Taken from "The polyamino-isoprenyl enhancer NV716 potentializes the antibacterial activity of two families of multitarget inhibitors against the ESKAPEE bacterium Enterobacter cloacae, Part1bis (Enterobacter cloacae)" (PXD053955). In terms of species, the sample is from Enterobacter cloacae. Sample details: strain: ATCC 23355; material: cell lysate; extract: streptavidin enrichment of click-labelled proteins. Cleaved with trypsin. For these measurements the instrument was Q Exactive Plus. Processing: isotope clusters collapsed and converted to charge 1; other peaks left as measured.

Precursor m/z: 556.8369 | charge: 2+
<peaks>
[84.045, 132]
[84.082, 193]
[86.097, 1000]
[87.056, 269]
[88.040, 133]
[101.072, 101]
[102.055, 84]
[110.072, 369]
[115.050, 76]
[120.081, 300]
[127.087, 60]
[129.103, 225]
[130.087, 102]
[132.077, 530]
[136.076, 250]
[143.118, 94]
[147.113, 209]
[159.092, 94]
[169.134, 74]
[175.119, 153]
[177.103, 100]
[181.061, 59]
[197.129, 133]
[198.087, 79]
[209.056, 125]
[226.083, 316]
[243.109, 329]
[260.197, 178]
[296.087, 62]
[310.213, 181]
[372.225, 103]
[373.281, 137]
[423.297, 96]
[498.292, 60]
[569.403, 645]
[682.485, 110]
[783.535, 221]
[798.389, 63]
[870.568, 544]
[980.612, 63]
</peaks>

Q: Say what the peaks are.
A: 84.045 is immonium Q-NH3 | 84.082 is immonium K-NH3 | 86.097 is immonium L/I | 87.056 is a1 | 101.072 is immonium Q | 129.103 is y1-H2O | 130.087 is y1-NH3 | 147.113 is y1 | 169.134 is internal PV-CO | 197.129 is internal PV | 226.083 is b2-NH3 | 243.109 is b2 | 260.197 is y2 | 310.213 is internal LPV | 373.281 is y3 | 423.297 is internal LPVI | 569.403 is y5 | 682.485 is y6 | 783.535 is y7 | 870.568 is y8 | 980.612 is y9-H2O

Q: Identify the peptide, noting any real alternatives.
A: NQSTLPVILK (99%)